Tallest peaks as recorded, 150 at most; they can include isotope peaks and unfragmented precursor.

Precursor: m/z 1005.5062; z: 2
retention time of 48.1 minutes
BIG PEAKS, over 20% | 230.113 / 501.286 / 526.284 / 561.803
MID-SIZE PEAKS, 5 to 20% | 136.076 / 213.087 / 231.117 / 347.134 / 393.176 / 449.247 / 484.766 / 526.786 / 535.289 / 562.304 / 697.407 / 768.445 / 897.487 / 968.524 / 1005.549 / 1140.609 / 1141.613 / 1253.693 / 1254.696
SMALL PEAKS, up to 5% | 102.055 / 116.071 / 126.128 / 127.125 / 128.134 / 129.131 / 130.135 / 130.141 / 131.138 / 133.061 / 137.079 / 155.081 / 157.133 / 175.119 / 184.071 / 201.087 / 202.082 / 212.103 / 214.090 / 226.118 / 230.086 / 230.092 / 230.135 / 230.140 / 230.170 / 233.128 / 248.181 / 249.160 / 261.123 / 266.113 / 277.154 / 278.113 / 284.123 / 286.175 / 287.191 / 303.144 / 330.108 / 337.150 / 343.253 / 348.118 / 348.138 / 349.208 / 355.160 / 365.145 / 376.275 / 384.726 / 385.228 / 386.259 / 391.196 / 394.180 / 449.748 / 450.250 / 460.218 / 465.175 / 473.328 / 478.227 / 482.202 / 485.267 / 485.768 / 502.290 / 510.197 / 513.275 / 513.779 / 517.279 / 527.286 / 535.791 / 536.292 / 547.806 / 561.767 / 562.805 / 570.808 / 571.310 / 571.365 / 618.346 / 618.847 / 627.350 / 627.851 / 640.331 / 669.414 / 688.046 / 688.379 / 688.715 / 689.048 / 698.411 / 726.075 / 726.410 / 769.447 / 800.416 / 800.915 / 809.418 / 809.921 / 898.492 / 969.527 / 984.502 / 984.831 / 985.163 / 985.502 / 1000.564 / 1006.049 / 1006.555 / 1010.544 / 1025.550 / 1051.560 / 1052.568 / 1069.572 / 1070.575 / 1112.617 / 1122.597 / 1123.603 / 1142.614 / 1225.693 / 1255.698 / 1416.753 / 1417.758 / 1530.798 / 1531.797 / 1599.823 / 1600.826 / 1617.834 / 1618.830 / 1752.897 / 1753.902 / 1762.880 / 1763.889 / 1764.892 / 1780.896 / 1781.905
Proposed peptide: [TMT6plex]-GVDPVAEATAIYNSYPN
Conf.: 99%
Mods: a TMT 6/10/11-plex tag on the N-terminus
Theoretical neutral mass: 2008.9945 Da
Error: +1.7 ppm
Share of listed intensity explained: 59%
Bonds covered: 15 of 16
Source protein: OmpA-like domain-containing protein (DQK91_12675, A0A6P1ZG84)
Organism: Oceanidesulfovibrio marinus
Neutral mass: 2008.998 Da
Annotation: 102.055 = imm. E; 126.128 = tag reporter; 127.125 = tag reporter; 128.134 = tag reporter; 129.131 = tag reporter; 130.135 = tag reporter; 130.141 = tag reporter; 131.138 = tag reporter; 133.061 = y1; 136.076 = imm. Y; 137.079 = imm. Y isotope; 184.071 = int. NS-H2O; 201.087 = int. AE; 202.082 = int. NS; 212.103 = y2-H2O; 213.087 = y2-NH3; 214.090 = y2-NH3 isotope; 230.113 = y2; 230.170 = cleaved tag; 233.128 = int. YP-CO; 249.160 = int. IY-CO; 261.123 = int. YP; 277.154 = int. IY; 278.113 = int. YN; 286.175 = int. TAI; 287.191 = b1; 347.134 = int. YNS-H2O; 348.138 = int. YNS-H2O isotope; 365.145 = int. YNS; 386.259 = b2; 391.196 = int. IYN; 393.176 = y3; 394.180 = y3 isotope; 478.227 = int. IYNS; 501.286 = b3; 502.290 = b3 isotope; 669.414 = a5; 697.407 = b5; 698.411 = b5 isotope; 768.445 = b6; 769.447 = b6 isotope; 897.487 = b7; 898.492 = b7 isotope; 968.524 = b8; 969.527 = b8 isotope; 1051.560 = b9-H2O; 1052.568 = b9-H2O isotope; 1069.572 = b9; 1070.575 = b9 isotope; 1112.617 = a10; 1122.597 = b10-H2O; 1123.603 = b10-H2O isotope; 1140.609 = b10; 1141.613 = b10 isotope; 1142.614 = b10 2nd isotope; 1225.693 = a11; 1253.693 = b11; 1254.696 = b11 isotope; 1255.698 = b11 2nd isotope; 1416.753 = b12; 1417.758 = b12 isotope; 1530.798 = b13; 1531.797 = b13 isotope; 1599.823 = b14-H2O; 1600.826 = b14-H2O isotope; 1617.834 = b14; 1618.830 = b14 isotope; 1752.897 = a15; 1753.902 = a15 isotope; 1762.880 = b15-H2O; 1763.889 = b15-H2O isotope; 1764.892 = b15-H2O 2nd isotope; 1780.896 = b15; 1781.905 = b15 isotope

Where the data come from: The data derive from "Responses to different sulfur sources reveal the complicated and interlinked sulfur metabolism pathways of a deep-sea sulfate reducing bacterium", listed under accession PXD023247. The sample was sourced from Oceanidesulfovibrio marinus. A sulfate-reducing bacterium isolated from deep-sea cold seep sediment was grown in sulfate-reducing medium with different added sulfur sources (sulfate, thiosulfate, sulfite, sulfide) or incubated in situ at a cold seep versus the laboratory, and its proteome was compared by TMT-labelled quantitative proteomics. The runs are high-pH reverse-phase fractions of a pooled TMT-labelled peptide mixture. Protease used: trypsin. Instrument = Q Exactive Plus; fragmentation = HCD.